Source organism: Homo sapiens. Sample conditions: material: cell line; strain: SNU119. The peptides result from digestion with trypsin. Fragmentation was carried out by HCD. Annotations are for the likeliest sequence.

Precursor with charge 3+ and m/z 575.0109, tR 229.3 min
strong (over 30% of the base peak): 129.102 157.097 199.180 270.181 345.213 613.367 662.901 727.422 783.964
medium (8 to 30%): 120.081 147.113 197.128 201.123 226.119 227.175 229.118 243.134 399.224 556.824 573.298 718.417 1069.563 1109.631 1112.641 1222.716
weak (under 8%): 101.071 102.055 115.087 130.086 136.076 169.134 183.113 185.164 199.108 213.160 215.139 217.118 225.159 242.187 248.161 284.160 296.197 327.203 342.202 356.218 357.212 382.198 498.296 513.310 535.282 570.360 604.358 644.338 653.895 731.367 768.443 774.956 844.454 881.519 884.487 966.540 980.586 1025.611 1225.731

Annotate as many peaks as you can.
102.055 is Imm-E | 129.102 is a1 | 130.086 is y1-NH3 | 147.113 is y1 | 157.097 is b1 | 183.113 is int LS-H2O | 185.164 is int VL-CO | 199.108 is int PT | 201.123 is int LS | 213.160 is int VL | 215.139 is int LE-CO | 229.118 is int EV | 242.187 is a2 | 243.134 is int LE | 248.161 is y2 | 270.181 is b2 | 327.203 is y3-H2O | 342.202 is int LEV | 345.213 is y3 | 357.212 is int VLSG | 399.224 is b3 | 498.296 is b4 | 513.310 is y9 2+ | 556.824 is y10 2+ | 570.360 is y5 | 604.358 is y11-H2O 2+ | 613.367 is y11 2+ | 653.895 is y12-H2O 2+ | 662.901 is y12 2+ | 718.417 is y13-H2O 2+ | 727.422 is y13 2+ | 774.956 is y14-H2O 2+ | 783.964 is y14 2+ | 1025.611 is y9 | 1112.641 is y10 | 1225.731 is y11

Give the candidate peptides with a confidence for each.
[Carbamyl]-LLEVLSGERLPKPTK [0.99]

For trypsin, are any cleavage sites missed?
The sequence shows 1: after R9.

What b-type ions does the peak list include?
b1, b2, b3 and b4.

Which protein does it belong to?
Spectrin beta chain, non-erythrocytic 1 (SPTBN1, Q01082), residues 91 to 105.

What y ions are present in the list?
y1, y2, y3, y5, y9, y10, y11, y12, y13 and y14.